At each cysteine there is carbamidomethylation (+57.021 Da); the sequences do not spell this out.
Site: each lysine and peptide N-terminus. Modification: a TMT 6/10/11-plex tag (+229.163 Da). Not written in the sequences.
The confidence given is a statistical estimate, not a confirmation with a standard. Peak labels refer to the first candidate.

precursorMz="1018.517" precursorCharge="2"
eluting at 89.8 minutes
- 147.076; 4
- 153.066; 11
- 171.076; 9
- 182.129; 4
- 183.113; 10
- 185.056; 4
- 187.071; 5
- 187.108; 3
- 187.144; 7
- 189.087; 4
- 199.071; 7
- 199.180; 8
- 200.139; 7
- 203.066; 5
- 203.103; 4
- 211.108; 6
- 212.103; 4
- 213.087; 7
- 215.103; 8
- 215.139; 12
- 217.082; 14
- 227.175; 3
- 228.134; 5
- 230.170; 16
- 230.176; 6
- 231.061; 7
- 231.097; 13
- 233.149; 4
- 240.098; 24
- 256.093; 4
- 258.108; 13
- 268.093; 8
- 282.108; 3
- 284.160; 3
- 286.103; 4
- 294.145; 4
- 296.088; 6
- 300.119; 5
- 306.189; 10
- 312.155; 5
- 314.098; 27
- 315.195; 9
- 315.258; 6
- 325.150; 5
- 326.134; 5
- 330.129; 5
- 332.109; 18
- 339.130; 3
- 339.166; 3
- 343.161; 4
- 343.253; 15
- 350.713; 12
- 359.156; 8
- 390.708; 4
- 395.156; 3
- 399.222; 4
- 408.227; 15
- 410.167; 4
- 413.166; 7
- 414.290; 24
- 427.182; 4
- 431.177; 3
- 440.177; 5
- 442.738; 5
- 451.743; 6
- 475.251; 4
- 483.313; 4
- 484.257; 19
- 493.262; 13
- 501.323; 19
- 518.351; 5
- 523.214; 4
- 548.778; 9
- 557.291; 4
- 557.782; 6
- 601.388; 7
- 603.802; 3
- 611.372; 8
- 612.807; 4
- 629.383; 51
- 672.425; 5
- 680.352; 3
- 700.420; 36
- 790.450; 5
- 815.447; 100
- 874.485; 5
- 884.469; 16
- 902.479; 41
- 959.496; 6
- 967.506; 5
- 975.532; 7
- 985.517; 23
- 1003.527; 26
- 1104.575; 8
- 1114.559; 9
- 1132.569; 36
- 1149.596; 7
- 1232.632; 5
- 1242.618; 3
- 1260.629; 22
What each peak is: int. ST-18 171.076; int. DS-18 185.056; int. AD 187.071; int. VD-28 187.108; int. ST 189.087; int. DT-18 199.071; int. IL-28 199.180; int. QV-28 200.139; int. DS 203.066; int. TE-28 203.103; int. TE-18 213.087; int. VD 215.103; y2-18 215.139; int. DT 217.082; int. IL 227.175; int. QV 228.134; intact tag 230.170; int. DD 231.061; int. TE 231.097; y2 233.149; int. EQ-18 240.098; int. EQ 258.108; int. DDT-18 314.098; a1 315.258; int. VDD 330.129; int. DDT 332.109; int. QVD 343.161; b1 343.253; int. TEQ 359.156; b2 414.290; int. VDDT 431.177; b3-18 483.313; b3 501.323; a4 601.388; b4-18 611.372; b4 629.383; a5 672.425; b5 700.420; b6 815.447; a7 874.485; b7-18 884.469; b7 902.479; a8 975.532; b8-18 985.517; b8 1003.527; a9 1104.575; b9-18 1114.559; b9 1132.569; a10 1232.632; b10-18 1242.618; b10 1260.629
Peptide call: LASQADSTEQVDDTILT - high, 99%
Mods: only the fixed ones
Elemental formula: C82[13C]4H143N20[15N]O35
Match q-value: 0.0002
From protein: Stalled ribosome sensor GCN1 (GCN1, Q92616)
Taxon: Homo sapiens
Neutral mass: 2035.019 Da
Residues the ladder does not order: V11-I15, L16-T17

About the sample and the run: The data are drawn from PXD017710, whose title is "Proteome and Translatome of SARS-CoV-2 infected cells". The biological source of the sample is Homo sapiens. Conditions of this sample: run type: fraction series; material: cells; fraction: 1. Digestion was done with trypsin. Recorded with HCD fragmentation (instrument: Q Exactive HF).